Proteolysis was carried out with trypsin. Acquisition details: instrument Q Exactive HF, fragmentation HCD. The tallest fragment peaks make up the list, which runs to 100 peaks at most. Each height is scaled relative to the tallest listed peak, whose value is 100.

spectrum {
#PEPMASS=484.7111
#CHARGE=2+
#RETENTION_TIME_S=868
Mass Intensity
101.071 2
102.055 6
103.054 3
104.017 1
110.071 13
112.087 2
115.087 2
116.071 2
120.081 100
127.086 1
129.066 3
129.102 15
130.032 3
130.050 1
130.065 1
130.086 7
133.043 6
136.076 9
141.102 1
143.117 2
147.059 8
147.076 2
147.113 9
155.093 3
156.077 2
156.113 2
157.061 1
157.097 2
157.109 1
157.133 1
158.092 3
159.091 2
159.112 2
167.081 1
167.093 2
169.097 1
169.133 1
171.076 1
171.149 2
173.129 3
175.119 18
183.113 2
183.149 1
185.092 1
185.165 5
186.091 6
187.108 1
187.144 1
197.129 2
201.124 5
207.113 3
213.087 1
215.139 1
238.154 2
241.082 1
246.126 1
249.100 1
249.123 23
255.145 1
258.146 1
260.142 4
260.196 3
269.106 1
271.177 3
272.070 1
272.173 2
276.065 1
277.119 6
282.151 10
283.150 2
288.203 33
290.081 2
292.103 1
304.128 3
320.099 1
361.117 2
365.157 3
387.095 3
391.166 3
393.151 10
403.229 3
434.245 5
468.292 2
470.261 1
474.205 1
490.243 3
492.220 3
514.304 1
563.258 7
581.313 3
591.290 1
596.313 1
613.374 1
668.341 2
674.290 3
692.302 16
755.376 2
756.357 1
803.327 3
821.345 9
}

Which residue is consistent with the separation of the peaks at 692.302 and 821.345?
Gap 129.043: glutamate (E), residue mass 129.043.

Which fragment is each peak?
102.055  imm. E
112.087  imm. R-NH3
120.081  imm. F
133.043  imm. C(cam)
157.109  y1-H2O
158.092  y1-NH3
175.119  y1
249.123  a2
271.177  y2-NH3
272.070  EC[+57.0215]-H2O internal
276.065  C[+57.0215]D internal
277.119  b2
288.203  y2
290.081  EC[+57.0215] internal
403.229  y3
563.258  y4
674.290  y5-H2O
692.302  y5
803.327  y6-H2O
821.345  y6

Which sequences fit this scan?
1) FEEC[+57.0215]DLR, firm

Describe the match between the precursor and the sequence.
By calculation the m/z is 484.7107, which means an error of +0.7 ppm.

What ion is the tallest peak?
m/z 120.081 is due to imm. F, that is, the immonium ion of phenylalanine.

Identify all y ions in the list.
y1, y2, y3, y4, y5 and y6.